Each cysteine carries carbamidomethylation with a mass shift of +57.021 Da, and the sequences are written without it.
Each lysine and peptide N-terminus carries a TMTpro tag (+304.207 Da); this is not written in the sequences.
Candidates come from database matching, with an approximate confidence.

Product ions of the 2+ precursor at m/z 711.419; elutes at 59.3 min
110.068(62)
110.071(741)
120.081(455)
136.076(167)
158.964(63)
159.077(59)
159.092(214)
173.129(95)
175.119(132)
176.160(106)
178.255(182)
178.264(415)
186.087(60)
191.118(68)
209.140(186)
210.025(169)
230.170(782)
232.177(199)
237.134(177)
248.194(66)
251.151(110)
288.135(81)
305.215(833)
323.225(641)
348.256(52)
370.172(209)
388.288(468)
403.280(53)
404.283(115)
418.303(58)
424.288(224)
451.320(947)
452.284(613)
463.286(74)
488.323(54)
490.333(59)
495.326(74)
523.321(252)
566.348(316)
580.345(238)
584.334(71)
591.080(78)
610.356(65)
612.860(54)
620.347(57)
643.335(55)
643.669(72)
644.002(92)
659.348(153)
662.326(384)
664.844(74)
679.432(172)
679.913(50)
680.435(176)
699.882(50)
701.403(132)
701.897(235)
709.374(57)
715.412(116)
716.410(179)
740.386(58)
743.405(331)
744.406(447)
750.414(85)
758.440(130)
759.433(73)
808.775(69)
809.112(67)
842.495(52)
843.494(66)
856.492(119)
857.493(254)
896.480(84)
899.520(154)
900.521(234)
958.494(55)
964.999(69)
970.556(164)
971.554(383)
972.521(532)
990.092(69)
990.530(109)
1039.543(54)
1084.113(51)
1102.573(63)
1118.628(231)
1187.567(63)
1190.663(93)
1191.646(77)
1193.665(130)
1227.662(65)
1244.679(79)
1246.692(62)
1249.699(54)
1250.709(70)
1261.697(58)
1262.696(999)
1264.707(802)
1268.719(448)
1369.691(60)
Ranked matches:
1. FAGYIDK (near certain, 99%)
Modified residues: only the fixed ones
Elemental formula: C55[13C]14H106N10[15N]4O17
Matched intensity: 27%
Backbone bonds with an ion: 6 of 6
Species: Mus musculus
Measured neutral mass: 1420.823 Da
Labelled peaks:
120.08: F immonium
136.08: Y immonium
305.22: whole tag
424.29: a1
451.32: y1
452.28: b1
495.33: a2
523.32: b2
566.35: y2
580.35: b3
679.43: y3
715.41: a4
743.41: b4
842.50: y4
856.49: b5
899.52: y5
970.56: y6

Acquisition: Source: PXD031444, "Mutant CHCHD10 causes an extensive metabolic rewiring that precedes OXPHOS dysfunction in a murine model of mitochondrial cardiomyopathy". Organism: Mus musculus. Sample conditions: material: heart. Digestion protease: trypsin. Acquisition: HCD on Orbitrap Fusion Lumos.